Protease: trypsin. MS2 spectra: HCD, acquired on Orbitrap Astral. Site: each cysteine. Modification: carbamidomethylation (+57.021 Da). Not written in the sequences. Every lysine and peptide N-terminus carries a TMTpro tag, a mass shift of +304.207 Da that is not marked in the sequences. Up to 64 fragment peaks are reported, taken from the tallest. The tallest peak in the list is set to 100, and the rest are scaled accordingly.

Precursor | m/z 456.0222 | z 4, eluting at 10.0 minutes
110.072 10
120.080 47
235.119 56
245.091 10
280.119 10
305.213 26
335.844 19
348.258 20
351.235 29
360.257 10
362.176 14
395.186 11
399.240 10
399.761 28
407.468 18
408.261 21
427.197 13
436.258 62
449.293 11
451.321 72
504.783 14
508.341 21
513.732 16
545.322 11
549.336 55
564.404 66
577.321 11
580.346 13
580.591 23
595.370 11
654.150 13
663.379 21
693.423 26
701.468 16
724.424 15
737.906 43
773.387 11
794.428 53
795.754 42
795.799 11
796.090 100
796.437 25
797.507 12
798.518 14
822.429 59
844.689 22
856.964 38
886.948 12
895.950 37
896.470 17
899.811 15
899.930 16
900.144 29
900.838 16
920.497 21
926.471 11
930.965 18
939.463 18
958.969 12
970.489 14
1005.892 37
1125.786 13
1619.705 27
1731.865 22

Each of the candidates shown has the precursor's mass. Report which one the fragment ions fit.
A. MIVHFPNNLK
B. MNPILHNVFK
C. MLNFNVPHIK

The answer is C.

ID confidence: confident, 99%
Assignments:
* 451.321 = y1
* 564.404 = y2
* 701.468 = y3
* 351.235 = y3 2+
* 798.518 = y4
* 399.761 = y4 2+
* 449.293 = y5 2+
* 693.423 = y9 2+
* 436.258 = b1
* 549.336 = b2
* 663.379 = b3
* 408.261 = a1
* 110.072 = immonium H
* 120.080 = immonium F
* 305.213 = whole tag